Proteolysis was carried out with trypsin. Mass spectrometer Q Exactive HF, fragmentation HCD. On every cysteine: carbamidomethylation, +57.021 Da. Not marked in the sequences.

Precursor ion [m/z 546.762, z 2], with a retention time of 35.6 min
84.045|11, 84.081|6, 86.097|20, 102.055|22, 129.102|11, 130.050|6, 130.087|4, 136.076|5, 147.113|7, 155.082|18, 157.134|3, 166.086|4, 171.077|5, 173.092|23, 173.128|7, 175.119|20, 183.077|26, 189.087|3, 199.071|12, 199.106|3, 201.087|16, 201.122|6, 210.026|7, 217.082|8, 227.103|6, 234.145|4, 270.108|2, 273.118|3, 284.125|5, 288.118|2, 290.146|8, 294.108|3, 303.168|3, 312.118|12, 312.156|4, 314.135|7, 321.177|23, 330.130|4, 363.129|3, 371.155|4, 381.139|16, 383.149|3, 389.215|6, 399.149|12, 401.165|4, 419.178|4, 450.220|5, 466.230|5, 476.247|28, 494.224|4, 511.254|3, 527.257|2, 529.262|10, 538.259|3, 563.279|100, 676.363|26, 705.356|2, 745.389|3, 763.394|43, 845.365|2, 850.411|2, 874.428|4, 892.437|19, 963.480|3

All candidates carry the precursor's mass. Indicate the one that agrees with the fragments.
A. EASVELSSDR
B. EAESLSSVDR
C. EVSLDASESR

B, peptide EAESLSSVDR. Matched b and y ions: 6 for A, 11 for B and 2 for C.

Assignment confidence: confident, 99%
Interpreted peaks: 175.119 = y1+, 290.146 = y2+, 389.215 = y3+, 476.247 = y4+, 563.279 = y5+, 676.363 = y6+, 763.394 = y7+, 892.437 = y8+, 963.480 = y9+, 201.087 = b2+, 330.130 = b3+, 273.118 = y2-NH3+, 745.389 = y7-H2O+, 874.428 = y8-H2O+, 183.077 = b2-H2O+, 312.118 = b3-H2O+, 399.149 = b4-H2O+, 102.055 = a1+, 173.092 = a2+, 173.128 = int(SL-CO), 189.087 = int(ES-CO), 199.071 = int(ES-H2O), 201.122 = int(SL), 217.082 = int(ES), 270.108 = int(AES-H2O), 288.118 = int(AES), 84.045 = imm. E-H2O, 86.097 = imm. L/I